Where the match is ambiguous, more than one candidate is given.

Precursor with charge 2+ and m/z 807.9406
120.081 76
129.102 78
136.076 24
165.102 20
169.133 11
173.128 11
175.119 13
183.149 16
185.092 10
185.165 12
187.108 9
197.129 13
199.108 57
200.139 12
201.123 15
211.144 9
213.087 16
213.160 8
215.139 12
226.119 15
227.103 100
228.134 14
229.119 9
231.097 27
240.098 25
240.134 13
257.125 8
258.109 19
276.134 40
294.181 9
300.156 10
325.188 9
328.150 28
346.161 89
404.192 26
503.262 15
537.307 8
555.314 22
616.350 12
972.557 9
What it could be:
#1 FQQVLVKEPSIPET - 85%
Monoisotopic mass: 1613.8665 Da; Matched intensity: 35%; Measured neutral mass: 1613.867 Da; Cleavage: one end was not made by the enzyme
Assigned peaks: imm(F) (120.08) | y2-18 (231.10) | b2 (276.13) | y3-18 (328.15) | y3 (346.16) | b3 (404.19) | b4 (503.26) | b5 (616.35) | b8 (972.56)

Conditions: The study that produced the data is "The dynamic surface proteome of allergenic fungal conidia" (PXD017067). Experimental condition: organism: Alternaria alternata; material: resting conidia. Digested with trypsin. The instrument used was Q Exactive.